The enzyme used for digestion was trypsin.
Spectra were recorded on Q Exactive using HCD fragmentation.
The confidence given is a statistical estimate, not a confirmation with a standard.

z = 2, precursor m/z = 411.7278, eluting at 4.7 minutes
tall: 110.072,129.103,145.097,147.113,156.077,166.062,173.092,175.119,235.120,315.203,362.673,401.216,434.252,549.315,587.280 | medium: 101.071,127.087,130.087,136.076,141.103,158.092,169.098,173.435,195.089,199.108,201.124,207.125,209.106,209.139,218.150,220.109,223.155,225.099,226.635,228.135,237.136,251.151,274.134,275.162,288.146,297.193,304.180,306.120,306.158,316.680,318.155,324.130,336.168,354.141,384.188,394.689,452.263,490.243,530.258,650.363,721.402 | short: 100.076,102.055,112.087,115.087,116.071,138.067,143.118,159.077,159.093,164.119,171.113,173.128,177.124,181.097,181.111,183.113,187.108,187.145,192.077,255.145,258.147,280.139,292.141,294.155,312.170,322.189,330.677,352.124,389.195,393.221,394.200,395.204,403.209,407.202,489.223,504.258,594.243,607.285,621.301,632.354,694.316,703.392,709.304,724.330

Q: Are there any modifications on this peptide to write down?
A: No modification to report.

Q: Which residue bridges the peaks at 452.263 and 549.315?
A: The gap is 97.052, which matches proline (P), residue mass 97.053.

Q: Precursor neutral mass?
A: (m/z − 1.00728) × 2 = 821.441 Da.

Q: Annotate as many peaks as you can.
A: 147.113 (y1), 218.150 (y2), 315.203 (y3), 452.263 (y4), 226.635 (y4++), 549.315 (y5), 275.162 (y5++), 650.363 (y6), 721.402 (y7), 173.092 (b2), 129.103 (y1-H2O), 130.087 (y1-NH3), 201.124 (y2-NH3), 297.193 (y3-H2O), 434.252 (y4-H2O), 632.354 (y6-H2O), 316.680 (y6-H2O++), 703.392 (y7-H2O), 490.243 (b5-H2O), 145.097 (a2), 306.158 (internal HPA), 318.155 (internal TPH-H2O), 336.168 (internal TPH), 403.209 (internal PHPA), 407.202 (internal ATPH), 110.072 (imm(H))

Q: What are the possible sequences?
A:
1. TATPHPAK - 0.99

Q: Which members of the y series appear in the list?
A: y1, y2, y3, y4, y5, y6 and y7.

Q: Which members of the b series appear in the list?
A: b2.

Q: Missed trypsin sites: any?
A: No.